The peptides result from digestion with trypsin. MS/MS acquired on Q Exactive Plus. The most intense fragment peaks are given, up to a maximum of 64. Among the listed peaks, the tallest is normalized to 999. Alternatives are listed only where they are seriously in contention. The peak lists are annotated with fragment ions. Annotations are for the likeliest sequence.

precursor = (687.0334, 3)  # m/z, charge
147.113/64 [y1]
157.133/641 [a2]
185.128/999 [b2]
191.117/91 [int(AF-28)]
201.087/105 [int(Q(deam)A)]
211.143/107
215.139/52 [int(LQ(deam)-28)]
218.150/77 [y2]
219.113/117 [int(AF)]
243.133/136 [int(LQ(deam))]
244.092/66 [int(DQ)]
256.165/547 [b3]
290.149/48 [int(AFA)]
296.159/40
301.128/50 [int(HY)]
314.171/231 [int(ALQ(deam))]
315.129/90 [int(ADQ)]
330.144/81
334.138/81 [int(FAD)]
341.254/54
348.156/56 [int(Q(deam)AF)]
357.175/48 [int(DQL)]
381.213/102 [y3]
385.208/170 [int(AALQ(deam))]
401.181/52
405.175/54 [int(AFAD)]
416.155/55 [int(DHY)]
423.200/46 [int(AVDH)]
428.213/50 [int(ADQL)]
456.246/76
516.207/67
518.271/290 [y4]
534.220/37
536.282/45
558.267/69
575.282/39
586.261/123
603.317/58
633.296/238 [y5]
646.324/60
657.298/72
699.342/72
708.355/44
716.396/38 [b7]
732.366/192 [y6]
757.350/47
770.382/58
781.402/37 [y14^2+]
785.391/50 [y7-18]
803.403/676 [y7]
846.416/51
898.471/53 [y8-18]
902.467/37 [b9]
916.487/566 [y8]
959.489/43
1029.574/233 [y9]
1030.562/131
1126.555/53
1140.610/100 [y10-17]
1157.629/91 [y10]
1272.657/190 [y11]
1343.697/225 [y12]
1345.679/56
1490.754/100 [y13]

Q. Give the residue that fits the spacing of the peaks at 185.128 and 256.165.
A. Gap of 71.037 observed, consistent with residue mass 71.037 for alanine (A).

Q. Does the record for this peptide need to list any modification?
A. Yes: deamidation on Q5.

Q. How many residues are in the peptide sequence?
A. 19 residues long.

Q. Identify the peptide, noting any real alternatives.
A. {"IAALQ(deam)AFADQLIAVDHYAK": "95%"}

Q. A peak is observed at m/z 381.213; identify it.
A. m/z 381.213: y3, the last 3 residues (YAK), charge 1+.

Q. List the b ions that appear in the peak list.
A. b2, b3, b7 and b9.

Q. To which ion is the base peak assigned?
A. The peak at m/z 185.128 is b2: the first 2 residues (IA), charge 1+.

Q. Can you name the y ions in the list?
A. y1, y2, y3, y4, y5, y6, y7, y8, y9, y10, y11, y12, y13 and y14.